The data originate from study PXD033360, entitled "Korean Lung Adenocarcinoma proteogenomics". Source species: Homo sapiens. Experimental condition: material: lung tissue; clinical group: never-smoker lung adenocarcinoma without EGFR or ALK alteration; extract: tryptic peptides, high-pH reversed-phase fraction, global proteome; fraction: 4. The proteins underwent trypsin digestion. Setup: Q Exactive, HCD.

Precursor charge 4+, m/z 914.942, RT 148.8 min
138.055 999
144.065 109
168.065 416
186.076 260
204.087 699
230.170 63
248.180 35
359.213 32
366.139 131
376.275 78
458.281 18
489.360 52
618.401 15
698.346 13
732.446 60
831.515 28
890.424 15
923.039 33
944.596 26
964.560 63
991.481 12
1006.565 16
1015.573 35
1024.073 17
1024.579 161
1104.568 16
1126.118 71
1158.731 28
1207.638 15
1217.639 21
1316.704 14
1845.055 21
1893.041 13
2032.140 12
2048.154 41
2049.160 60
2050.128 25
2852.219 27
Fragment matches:
376.275	y1 +K(tmt)
489.360	y2 +L
618.401	y3 +E
732.446	y4 +N
831.515	y5 +V
944.596	y6 +L
1158.731	y8 +TL
359.213	b1 +(tmt)-E
458.281	b2 +V
138.055	oxonium HexNAc fragment
144.065	oxonium HexNAc fragment
168.065	oxonium HexNAc-2H2O
186.076	oxonium HexNAc-H2O
204.087	oxonium HexNAc
366.139	oxonium HexHexNAc
923.039	Y0^2
1024.579	Y1^2
1126.118	Y2^2
2048.154	Y1
230.170	intact tag
2049.160	Y1 isotope
Proposed peptide: (tmt)-EVNDTLLVNELK(tmt) with an N-glycan of about 1810 Da, composition not settled, taking the precursor as the M+2 isotope peak (probable, 90%)
Precursor neutral mass: 3655.739 Da